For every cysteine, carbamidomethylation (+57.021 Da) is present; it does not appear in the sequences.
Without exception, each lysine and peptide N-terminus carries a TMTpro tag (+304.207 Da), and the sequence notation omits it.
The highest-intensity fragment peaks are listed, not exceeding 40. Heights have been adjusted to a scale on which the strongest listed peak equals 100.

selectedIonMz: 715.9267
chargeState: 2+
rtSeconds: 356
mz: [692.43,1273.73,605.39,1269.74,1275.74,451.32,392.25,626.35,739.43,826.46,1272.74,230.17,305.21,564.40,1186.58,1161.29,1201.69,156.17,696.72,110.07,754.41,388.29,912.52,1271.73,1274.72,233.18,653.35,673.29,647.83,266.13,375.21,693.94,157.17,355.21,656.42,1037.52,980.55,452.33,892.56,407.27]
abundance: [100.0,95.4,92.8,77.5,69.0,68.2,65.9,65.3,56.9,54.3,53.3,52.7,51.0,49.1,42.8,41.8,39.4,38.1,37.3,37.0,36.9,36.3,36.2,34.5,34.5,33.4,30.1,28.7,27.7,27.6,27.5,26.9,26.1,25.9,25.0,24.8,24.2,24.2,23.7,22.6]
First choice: SFSLSPGK (98%)
Modifications: only the fixed ones | Theoretical neutral mass: 1429.8426 Da | Error: -2.6 ppm | Explained intensity: 33% | Backbone bonds with an ion: 5 of 7 | Source protein: ABC-type oligopeptide transporter ABCB9 (ABCB9, Q9NP78) | Location: 526-533 | Organism: Homo sapiens | Cleavage: one end was not made by the enzyme | Stretches of unproven order: F2-S3, P6-G7
Matched peaks: 305.21: whole tag | 392.25: b1 | 451.32: y1 | 605.39: y3 | 626.35: b3 | 692.43: y4 | 739.43: b4 | 826.46: b5 | 980.55: b7

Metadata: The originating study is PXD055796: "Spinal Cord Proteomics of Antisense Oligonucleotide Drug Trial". Origin (species): Homo sapiens. Sample details: run type: fraction series; material: spinal cord tissue; extract: high-pH reversed-phase peptide fraction; fraction: 23. The digestion used trypsin. The fragmentation method was HCD, and the measurements were made on Orbitrap Astral.